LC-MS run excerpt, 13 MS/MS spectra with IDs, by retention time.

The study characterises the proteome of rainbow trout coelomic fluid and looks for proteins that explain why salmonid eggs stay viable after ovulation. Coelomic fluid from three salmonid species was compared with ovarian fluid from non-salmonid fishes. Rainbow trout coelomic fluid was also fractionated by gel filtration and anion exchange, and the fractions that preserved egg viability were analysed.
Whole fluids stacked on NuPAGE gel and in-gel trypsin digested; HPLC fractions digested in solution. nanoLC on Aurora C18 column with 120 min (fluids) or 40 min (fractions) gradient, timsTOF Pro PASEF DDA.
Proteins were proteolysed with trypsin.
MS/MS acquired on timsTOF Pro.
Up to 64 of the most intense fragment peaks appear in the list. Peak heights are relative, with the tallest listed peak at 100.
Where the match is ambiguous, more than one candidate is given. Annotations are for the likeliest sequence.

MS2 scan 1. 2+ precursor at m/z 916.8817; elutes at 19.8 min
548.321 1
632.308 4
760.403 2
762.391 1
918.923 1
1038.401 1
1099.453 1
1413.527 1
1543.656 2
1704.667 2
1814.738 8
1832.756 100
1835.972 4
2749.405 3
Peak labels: y5 (632.31); y9 (1099.45); y14 (1704.67); b9 (1038.40); b12 (1413.53); p (1832.76)
Candidate: KC(cam)QTSEGSC(cam)YPDLC(cam)K, probability 0.90
Chemical formula: C73H117N21O28S3 | Matched intensity: 83% | Bond coverage: 5 of 14

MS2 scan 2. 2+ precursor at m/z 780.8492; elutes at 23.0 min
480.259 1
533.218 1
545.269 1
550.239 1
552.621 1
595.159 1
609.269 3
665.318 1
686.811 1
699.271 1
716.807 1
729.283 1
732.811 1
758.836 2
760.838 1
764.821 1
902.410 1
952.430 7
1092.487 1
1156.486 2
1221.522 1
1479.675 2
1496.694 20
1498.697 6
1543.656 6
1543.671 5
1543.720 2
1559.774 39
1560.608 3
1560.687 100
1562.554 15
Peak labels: y4 (480.26); y8 (952.43); y9++ (550.24); y10 (1156.49); y12++ (716.81); b5 (609.27); y10-CH4SO (1092.49); b11-H2O (1221.52); p (1560.69)
Candidate: KFEGM(ox)PNC(cam)TSAFR, probability 0.90
Chemical formula: C66H101N19O21S2 | Matched intensity: 51% | Bond coverage: 5 of 12

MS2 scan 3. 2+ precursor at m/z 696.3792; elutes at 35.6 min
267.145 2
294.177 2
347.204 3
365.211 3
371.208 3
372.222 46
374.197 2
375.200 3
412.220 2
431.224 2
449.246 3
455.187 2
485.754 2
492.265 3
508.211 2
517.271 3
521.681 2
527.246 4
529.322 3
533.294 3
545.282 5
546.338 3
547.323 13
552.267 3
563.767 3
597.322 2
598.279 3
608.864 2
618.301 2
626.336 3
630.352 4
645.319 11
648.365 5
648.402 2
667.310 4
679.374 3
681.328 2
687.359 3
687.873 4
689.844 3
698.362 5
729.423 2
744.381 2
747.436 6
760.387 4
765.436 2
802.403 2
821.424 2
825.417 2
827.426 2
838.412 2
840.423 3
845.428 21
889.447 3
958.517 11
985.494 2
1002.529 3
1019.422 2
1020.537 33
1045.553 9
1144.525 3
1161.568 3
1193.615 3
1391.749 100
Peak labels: y4 (372.22); y7 (645.32); y8 (744.38); y9 (845.43); y10 (958.52); y11 (1045.55); b3 (347.20); b5 (547.32); b6 (648.37); b7 (747.44); b10 (1020.54); y6-NH3 (527.25); y9-H2O (827.43); b5-H2O (529.32); b6-H2O (630.35); b7-H2O (729.42); b7-H2O++ (365.21); b10-H2O (1002.53); p-H2O++ (687.36); p-NH3++ (687.87); p (1391.75)
Candidate: KAFSLTVTGDPGAK, probability 0.90
Chemical formula: C62H102N16O20 | Matched intensity: 71% | Bond coverage: 6 of 13

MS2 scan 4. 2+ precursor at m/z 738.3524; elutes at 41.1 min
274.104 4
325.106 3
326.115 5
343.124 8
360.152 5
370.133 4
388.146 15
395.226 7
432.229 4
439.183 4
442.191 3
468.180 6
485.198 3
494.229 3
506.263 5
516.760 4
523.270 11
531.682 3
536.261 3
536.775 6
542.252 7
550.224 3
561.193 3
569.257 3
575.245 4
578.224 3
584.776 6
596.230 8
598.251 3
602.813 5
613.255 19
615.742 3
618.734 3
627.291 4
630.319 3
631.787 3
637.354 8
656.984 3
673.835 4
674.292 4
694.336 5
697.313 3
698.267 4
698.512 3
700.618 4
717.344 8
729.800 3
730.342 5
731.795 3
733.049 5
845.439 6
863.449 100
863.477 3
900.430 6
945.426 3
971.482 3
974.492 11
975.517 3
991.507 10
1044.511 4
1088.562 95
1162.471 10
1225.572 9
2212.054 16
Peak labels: y3 (395.23); y5 (637.35); y7 (863.45); y7++ (432.23); y8 (991.51); y9 (1088.56); y11++ (630.32); b3 (274.10); b4 (388.15); b5 (485.20); b6 (613.26); y4-H2O (506.26); y7-H2O (845.44); b4-H2O (370.13); b6-NH3 (596.23); a4 (360.15); int PQPEIE (694.34); int PEIEFT (717.34)
Candidate: TDGNPQPEIEFTK, probability 0.99
Chemical formula: C64H98N16O24 | Matched intensity: 58% | Bond coverage: 7 of 12

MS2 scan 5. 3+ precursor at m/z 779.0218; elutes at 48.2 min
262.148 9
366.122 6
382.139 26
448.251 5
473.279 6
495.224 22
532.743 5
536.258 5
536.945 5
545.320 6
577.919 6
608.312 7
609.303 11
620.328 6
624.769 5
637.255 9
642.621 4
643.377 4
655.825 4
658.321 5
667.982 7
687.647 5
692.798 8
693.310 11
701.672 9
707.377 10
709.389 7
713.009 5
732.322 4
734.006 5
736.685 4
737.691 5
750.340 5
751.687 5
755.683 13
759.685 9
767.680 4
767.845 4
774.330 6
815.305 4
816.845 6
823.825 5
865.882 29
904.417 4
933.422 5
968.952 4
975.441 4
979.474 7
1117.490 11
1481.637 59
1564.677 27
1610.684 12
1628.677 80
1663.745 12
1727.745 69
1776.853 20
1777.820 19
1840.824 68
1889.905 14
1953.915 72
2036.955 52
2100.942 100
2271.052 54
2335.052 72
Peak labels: y2 (262.15); y5 (637.26); y6 (774.33); y12++ (692.80); y13 (1481.64); y14 (1628.68); y15 (1727.75); y16 (1840.82); y17 (1953.92); y18 (2100.94); b3 (382.14); b4 (495.22); b5 (608.31); b6 (707.38); y13-H2O++ (732.32); y14-CH4SO (1564.68); y14-H2O (1610.68); y15-CH4SO (1663.75); y17-CH4SO (1889.91); y17-NH3++ (968.95); y18-CH4SO (2036.96); b6-CH4SO (643.38); p (2335.05); int M(ox)LLV (473.28)
Candidate: AYM(ox)LLVM(ox)PHEGSSLHDMESR, probability 0.99
Chemical formula: C98H155N27O33S3 | Matched intensity: 69% | Bond coverage: 10 of 19

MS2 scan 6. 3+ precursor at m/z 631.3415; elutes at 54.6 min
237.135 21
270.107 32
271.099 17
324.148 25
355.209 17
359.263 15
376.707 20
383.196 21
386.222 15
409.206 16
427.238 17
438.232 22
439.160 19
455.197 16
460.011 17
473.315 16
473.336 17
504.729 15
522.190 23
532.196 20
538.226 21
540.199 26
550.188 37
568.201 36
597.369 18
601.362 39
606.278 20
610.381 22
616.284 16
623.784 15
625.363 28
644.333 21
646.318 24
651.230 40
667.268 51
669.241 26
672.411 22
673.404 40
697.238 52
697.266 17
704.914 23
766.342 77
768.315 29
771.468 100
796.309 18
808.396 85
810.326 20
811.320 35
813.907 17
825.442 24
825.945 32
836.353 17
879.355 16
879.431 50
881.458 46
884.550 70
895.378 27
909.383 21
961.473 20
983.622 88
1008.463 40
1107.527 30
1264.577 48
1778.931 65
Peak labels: y3 (359.26); y5 (473.32); y6 (601.36); y7 (672.41); y8 (771.47); y9 (884.55); y10 (983.62); y12++ (610.38); y16++ (825.44); y17 (1778.93); b7 (810.33); b8 (909.38); b8++ (455.20); b9 (1008.46); b9++ (504.73); b12++ (646.32); y17-NH3++ (881.46); b16-NH3++ (808.40); y16++ M+1 (825.95)
Candidate: LEEDGEHVVLVAQGGVIK, probability 0.99
Chemical formula: C83H138N22O28 | Matched intensity: 39% | Bond coverage: 11 of 17

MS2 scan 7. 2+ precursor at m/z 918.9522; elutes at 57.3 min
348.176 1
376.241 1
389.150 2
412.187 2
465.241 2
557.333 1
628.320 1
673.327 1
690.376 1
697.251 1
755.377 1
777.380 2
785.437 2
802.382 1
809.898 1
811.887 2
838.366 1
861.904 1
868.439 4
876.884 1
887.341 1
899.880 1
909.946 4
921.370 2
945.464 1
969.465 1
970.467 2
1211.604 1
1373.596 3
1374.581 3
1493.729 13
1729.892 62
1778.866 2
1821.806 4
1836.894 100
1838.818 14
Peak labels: y9 (969.47); y11 (1211.60); y14 (1493.73); y15++ (811.89); b8 (868.44); p-H2O++ (909.95); p (1836.89)
Candidate: LTEPGQELPAPEAEMPK, probability 0.90
Chemical formula: C80H129N19O28S | Matched intensity: 52% | Bond coverage: 4 of 16

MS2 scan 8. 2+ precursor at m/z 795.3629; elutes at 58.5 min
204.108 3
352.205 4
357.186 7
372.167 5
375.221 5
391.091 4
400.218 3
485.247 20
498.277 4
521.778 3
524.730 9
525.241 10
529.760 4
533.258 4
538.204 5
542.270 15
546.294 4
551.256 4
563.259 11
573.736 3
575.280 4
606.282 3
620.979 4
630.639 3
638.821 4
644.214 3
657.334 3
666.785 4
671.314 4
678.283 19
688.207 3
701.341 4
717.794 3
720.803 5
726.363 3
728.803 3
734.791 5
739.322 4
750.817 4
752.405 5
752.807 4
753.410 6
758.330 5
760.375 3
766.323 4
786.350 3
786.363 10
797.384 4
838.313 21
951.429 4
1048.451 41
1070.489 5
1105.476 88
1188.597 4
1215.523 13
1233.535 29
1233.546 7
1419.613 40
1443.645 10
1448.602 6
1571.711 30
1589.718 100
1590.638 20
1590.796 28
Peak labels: y4 (563.26); y5 (678.28); y6 (838.31); y8 (1048.45); y8++ (524.73); y9 (1105.48); y10 (1233.54); y11 (1419.61); b3 (357.19); b4 (485.25); b5 (542.27); b7 (752.41); y10-H2O (1215.52); b5-NH3 (525.24); p-H2O++ (786.36); p (1589.72); int GWQ (372.17)
Candidate: LGWQGPLC(cam)DEC(cam)VR, probability 0.99
Chemical formula: C67H104N20O21S2 | Matched intensity: 63% | Bond coverage: 7 of 12

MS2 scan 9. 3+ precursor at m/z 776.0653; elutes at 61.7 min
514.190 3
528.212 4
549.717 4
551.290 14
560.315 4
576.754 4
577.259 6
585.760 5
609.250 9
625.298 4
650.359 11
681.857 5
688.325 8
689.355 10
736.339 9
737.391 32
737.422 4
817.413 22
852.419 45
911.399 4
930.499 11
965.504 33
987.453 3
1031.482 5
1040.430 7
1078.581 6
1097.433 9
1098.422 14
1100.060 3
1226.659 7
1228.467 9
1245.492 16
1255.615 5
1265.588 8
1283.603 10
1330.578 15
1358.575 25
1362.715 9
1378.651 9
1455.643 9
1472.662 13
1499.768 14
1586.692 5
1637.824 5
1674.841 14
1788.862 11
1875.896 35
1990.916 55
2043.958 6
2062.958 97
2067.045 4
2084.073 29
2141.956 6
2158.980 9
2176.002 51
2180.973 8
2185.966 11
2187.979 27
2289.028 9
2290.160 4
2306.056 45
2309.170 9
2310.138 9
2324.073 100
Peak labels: y5 (560.32); y6 (689.36); y7 (817.41); y8 (930.50); y18 (2084.07); b10++ (585.76); b11 (1283.60); b14 (1637.82); y18-NH3 (2067.05); b10-H2O++ (576.75); b11-H2O (1265.59)
Candidate: QNPYSSHENLLLLQETNAVR, probability 0.90
Chemical formula: C100H160N30O34 | Matched intensity: 11% | Bond coverage: 7 of 19
Likely interfering peptide: FNADSDSSHHFILNSVGFATR (3+), giving y5 (551.29); y6 (650.36); y7 (737.39); b10 (1098.42); b11 (1245.49); b12 (1358.58)

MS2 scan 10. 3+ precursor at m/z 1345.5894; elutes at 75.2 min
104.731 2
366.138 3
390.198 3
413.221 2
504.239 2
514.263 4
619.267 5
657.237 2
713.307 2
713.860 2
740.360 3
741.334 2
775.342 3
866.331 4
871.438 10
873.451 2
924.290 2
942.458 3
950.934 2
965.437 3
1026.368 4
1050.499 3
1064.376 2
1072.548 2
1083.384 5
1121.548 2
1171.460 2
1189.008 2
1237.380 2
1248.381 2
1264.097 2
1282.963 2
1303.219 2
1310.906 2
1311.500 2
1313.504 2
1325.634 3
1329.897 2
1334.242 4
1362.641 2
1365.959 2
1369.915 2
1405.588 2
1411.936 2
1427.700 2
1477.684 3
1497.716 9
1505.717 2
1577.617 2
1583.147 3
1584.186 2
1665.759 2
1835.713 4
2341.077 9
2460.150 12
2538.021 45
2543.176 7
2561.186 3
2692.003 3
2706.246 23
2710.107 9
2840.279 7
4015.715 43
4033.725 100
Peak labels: y3 (390.20); y4 (504.24); y5 (619.27); y7 (866.33); y8 (1026.37); y9 (1083.38); y11 (1311.50); y23 (2538.02); y25 (2710.11); b4 (413.22); b5 (514.26); b8 (871.44); b12 (1325.63); b14 (1497.72); b24 (2460.15); b25 (2561.19); b23-H2O (2341.08); b25-H2O (2543.18); b26-H2O (2706.25)
Candidate: APPFTPIM(ox)PEEVTAPTTSDTTSATTYDLGC(cam)SC(cam)DNENK, probability 0.90
Chemical formula: C168H260N42O67S3 | Matched intensity: 40% | Bond coverage: 14 of 36

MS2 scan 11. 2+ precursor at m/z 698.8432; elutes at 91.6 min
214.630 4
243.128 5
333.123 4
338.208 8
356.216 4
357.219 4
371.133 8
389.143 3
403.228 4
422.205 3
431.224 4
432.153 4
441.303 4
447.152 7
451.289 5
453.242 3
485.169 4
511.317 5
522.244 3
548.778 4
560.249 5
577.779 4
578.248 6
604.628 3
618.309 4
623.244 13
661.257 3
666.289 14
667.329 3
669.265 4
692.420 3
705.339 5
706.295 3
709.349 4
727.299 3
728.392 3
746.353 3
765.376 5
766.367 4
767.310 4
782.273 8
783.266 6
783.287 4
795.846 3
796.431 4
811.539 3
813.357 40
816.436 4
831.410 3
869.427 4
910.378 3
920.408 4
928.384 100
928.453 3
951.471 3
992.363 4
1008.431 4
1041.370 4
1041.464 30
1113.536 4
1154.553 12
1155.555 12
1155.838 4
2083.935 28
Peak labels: y5 (666.29); y6 (813.36); y7 (928.38); y8 (1041.46); y9 (1154.55); y9++ (577.78); b3 (356.22); y7-H2O (910.38); b3-H2O (338.21); b4-H2O (451.29); int SDW-H2O (371.13); int SDW (389.14); y9 M+1 (1155.56)
Candidate: EILIDFSDWMK, probability 0.99
Chemical formula: C65H97N13O19S | Matched intensity: 51% | Bond coverage: 5 of 10

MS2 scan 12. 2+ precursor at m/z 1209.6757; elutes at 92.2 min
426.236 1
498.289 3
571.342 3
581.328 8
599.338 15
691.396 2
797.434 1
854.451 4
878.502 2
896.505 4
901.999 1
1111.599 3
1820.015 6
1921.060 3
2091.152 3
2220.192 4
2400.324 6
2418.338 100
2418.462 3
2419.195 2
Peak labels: y7 (691.40); y8 (854.45); y11 (1111.60); y18 (1820.02); y19 (1921.06); y21 (2091.15); y22 (2220.19); b5 (498.29); b6 (599.34); b8 (797.43); b9 (896.51); y18-NH3++ (902.00); b6-H2O (581.33); b9-H2O (878.50); a6 (571.34); p (2418.34)
Candidate: VVEGLTPTVGLQLSGLYSGSSLLK, probability 0.90
Chemical formula: C109H184N26O35 | Matched intensity: 93% | Bond coverage: 9 of 23

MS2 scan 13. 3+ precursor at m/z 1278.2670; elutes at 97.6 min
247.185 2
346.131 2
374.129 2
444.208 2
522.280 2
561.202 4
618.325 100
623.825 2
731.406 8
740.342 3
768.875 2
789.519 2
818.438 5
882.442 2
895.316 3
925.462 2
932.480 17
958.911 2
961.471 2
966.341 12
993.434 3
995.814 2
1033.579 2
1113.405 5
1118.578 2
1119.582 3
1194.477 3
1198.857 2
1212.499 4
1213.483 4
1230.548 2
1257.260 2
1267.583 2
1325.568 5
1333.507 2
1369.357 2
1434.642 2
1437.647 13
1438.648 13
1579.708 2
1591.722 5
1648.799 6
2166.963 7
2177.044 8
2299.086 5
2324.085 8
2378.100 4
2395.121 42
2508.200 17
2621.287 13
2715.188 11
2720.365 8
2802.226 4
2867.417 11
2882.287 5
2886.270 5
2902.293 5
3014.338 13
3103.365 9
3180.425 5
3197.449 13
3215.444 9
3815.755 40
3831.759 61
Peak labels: y6 (618.33); y7 (731.41); y8 (818.44); y9 (932.48); y11 (1118.58); y12++ (623.83); y15 (1648.80); y20 (2177.04); y21 (2324.09); y22 (2395.12); y23 (2508.20); y24 (2621.29); y25 (2720.37); y26 (2867.42); b4 (374.13); b9 (895.32); b10 (966.34); b11 (1113.41); b13 (1325.57); b14 (1438.65); b25 (2715.19); b26 (2802.23); b30 (3215.44); y22-NH3 (2378.10); b12-H2O (1194.48); b21-H2O (2166.96); b30-H2O (3197.45); int EQSV (444.21); y11 M+1 (1119.58)
Candidate: GSDNDASM(ox)TAFVLIAM(ox)QEASLLC(cam)EQSVNSLPGSMVK, probability 0.90
Chemical formula: C159H262N42O59S4 | Matched intensity: 61% | Bond coverage: 17 of 35